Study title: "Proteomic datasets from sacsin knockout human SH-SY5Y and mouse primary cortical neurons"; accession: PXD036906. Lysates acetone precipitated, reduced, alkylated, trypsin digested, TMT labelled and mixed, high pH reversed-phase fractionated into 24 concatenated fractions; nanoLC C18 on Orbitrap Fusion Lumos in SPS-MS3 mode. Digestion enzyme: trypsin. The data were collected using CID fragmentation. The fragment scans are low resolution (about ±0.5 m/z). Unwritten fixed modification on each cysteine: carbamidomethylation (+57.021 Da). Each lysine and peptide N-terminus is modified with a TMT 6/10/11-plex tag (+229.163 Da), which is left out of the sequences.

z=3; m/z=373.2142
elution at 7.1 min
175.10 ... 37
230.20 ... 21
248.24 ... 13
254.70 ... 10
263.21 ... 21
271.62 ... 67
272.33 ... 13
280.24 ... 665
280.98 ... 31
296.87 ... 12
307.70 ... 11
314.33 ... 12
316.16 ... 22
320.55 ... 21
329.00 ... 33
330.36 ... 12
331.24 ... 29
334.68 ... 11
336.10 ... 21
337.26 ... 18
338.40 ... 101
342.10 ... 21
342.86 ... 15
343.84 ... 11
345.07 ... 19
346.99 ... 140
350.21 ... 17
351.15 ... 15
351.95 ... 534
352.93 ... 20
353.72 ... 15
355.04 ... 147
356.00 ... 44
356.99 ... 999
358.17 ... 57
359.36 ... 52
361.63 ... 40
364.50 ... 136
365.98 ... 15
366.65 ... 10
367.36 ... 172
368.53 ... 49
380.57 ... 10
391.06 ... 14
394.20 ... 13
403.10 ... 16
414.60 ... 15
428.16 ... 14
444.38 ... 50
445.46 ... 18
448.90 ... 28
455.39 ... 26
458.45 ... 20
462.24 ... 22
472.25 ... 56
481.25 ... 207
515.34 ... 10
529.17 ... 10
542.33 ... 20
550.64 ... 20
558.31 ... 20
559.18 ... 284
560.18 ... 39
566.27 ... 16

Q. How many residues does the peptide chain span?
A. The peptide has 7 residues.

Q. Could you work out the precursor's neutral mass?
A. (m/z − 1.00728) × 3 = 1116.621 Da.

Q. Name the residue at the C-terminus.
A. Arginine, symbol R.

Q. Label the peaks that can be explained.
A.
m/z 175.10: y1
m/z 280.24: y4++
m/z 367.36: parent-H2O+++
m/z 444.38: b2
m/z 445.46: b2 isotope
m/z 472.25: b6++
m/z 559.18: y4 or b3

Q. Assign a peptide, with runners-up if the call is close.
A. TLDNNRR
Confidence: fairly high, 90%